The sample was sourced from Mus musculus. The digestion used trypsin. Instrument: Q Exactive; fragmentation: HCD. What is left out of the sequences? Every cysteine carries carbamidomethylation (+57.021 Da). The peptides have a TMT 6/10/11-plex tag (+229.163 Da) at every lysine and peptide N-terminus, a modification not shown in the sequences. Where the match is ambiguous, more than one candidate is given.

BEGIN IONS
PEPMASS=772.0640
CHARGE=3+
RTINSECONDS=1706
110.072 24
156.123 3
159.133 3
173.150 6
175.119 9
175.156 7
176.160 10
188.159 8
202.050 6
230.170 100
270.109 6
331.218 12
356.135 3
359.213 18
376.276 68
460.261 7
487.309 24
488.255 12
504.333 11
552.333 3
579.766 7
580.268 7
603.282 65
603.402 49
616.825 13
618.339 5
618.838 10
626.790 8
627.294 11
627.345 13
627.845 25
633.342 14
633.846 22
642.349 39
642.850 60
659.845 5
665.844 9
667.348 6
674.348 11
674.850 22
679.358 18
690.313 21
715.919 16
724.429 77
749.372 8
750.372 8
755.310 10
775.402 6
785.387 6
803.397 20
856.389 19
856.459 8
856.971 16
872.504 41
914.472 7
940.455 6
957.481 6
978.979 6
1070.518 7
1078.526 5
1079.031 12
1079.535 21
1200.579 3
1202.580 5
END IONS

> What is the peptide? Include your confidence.
EEDSLHW(+31.99)QRPGDVQK - 0.90

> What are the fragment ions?
376.276 = y1; 504.333 = y2; 603.402 = y3; 872.504 = y6; 856.459 = y12++; 359.213 = b1; 488.255 = b2; 603.282 = b3; 690.313 = b4; 803.397 = b5; 940.455 = b6; 579.766 = b7++; 856.389 = b12++; 487.309 = y2-NH3; 679.358 = y9-NH3++; 785.387 = b5-H2O; 331.218 = a1; 460.261 = a2; 775.402 = a5; 270.109 = int(PGD); 110.072 = immonium H; 230.170 = cleaved tag; 580.268 = b7++ isotope

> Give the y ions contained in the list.
y1, y2, y3, y6 and y12.

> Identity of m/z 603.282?
At m/z 603.282 the ion is b3, which denotes the first 3 residues (EED), charge 1+.

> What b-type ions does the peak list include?
b1, b2, b3, b4, b5, b6, b7 and b12.

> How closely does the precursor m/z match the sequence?
From the calculated m/z, 772.0658, an error of -2.3 ppm follows.